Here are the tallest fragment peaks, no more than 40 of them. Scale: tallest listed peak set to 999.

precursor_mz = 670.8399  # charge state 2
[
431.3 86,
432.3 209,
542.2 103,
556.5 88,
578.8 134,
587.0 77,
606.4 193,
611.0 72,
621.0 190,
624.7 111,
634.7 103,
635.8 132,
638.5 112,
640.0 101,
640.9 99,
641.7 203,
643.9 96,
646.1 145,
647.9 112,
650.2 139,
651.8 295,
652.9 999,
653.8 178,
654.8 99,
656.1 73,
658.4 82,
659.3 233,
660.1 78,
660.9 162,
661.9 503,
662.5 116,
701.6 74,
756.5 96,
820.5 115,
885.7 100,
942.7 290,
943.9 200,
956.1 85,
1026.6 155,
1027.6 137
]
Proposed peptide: ALDVGEDPSAAPAK, probability 90%
Modified residues: none
Molecular formula: C57H93N15O22
Cleavages seen: 5 of 13
From protein: Rab family GTPase (Rab11;A1b-1, D8RE14)
Position in protein: 181-194
Organism: Selaginella moellendorffii
What each peak is: 641.7 y7, 756.5 y8, 885.7 y9, 942.7 y10, 1026.6 b11, 661.9 parent-H2O^2+, 943.9 y10 iso1

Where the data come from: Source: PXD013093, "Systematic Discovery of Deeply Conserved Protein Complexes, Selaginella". organism=Selaginella moellendorffii. Protease: trypsin. The measurements were made on Orbitrap Fusion Lumos. Fragment tolerance: 0.5 m/z.